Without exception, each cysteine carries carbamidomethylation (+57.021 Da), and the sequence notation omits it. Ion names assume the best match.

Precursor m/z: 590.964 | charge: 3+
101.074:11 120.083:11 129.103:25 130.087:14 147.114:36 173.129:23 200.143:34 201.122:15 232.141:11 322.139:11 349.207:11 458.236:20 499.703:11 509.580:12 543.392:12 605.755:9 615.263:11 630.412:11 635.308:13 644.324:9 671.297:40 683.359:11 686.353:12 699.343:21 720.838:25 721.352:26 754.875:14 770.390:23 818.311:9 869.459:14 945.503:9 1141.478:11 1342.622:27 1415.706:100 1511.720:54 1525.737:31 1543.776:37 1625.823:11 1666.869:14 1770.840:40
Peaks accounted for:
129.103	y1-H2O
130.087	y1-NH3
147.114	y1
173.129	internal TV-CO
200.143	a2
201.122	internal TV
543.392	y5
630.412	y6
699.343	y13-H2O²⁺
1141.478	b10
1415.706	y13
1511.720	b14
1525.737	y14-H2O
1543.776	y14
Rank 1: NLQPASEYTVSLVAIK and a calcium ion in place of two protons (+37.947 Da), position not fixed by the fragments [0.40] / other [0.60]
Observed mass: 1769.870 Da

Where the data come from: The study's record names Pan troglodytes and Pongo pygmaeus. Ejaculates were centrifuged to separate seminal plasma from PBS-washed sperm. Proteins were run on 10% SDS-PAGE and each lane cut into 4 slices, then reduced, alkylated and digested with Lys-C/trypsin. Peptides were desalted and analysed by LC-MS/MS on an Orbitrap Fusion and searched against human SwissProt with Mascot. Conditions of this sample: material: seminal plasma. Proteolytic enzyme: trypsin. Spectrometer: Orbitrap Fusion.